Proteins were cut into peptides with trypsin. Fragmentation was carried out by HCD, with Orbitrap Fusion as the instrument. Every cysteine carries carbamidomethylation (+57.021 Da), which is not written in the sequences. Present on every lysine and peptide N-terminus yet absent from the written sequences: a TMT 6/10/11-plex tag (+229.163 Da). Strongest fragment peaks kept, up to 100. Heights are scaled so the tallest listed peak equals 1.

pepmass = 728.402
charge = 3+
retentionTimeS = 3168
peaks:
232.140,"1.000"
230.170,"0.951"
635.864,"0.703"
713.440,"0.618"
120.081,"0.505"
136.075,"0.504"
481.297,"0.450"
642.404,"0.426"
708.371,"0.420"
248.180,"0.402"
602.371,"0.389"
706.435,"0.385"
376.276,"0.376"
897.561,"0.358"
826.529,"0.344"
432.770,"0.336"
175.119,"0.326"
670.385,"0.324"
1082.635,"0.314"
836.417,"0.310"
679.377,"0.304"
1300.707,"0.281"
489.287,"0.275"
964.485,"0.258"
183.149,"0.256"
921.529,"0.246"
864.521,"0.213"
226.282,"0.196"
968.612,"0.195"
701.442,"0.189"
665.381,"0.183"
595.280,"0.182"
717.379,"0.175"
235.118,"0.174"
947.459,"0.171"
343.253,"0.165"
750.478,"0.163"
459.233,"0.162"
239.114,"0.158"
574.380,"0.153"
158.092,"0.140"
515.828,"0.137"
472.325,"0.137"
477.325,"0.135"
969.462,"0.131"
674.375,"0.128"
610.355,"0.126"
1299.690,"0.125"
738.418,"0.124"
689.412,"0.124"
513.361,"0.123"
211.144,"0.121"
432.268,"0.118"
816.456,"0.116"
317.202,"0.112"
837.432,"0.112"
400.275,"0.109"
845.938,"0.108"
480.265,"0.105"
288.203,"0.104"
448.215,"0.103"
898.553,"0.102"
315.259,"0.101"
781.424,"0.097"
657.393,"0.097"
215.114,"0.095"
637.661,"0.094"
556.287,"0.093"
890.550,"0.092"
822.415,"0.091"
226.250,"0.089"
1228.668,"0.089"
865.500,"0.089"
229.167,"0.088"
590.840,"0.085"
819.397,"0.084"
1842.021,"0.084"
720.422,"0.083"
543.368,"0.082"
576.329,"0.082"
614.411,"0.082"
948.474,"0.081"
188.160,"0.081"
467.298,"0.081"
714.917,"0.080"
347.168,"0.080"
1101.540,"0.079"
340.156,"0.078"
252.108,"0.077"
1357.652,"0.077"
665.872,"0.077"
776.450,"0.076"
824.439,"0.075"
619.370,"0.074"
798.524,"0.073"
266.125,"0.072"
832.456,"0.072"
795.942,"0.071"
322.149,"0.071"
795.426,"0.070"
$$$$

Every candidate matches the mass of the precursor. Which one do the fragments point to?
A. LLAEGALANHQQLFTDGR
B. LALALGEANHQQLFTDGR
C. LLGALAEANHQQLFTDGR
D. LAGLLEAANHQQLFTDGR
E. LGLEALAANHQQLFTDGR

LGLEALAANHQQLFTDGR, labeled E. A count of matched b and y ions gives 17 for A, 16 for B, 17 for C, 18 for D and 22 for E.

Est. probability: 90%
Fragment matches: y1 +R 175.119; y2 +G 232.140; y3 +D 347.168; y4 +T 448.215; y5 +F 595.280; y6 +L 708.371; y7 +Q 836.417; y8 +Q 964.485; y9 +H 1101.540; y12 +AAN 1357.652; b1 +L 343.253; b2 +G 400.275; b3 +L 513.361; b4 +E 642.404; b5 +A 713.440; b6 +L 826.529; b7 +A 897.561; b8 +A 968.612; b9 +N 1082.635; b10(2+) +H 610.355; b11(2+) +Q 674.375; b12(2+) +Q 738.418; y1-NH3 158.092; y2-NH3 215.114; y7-NH3 819.397; y8-NH3 947.459; b11-H2O(2+) 665.381; b11-NH3(2+) 665.872; a1 315.259; a4 614.411; a6 798.524; imm. F 120.081; whole tag 230.170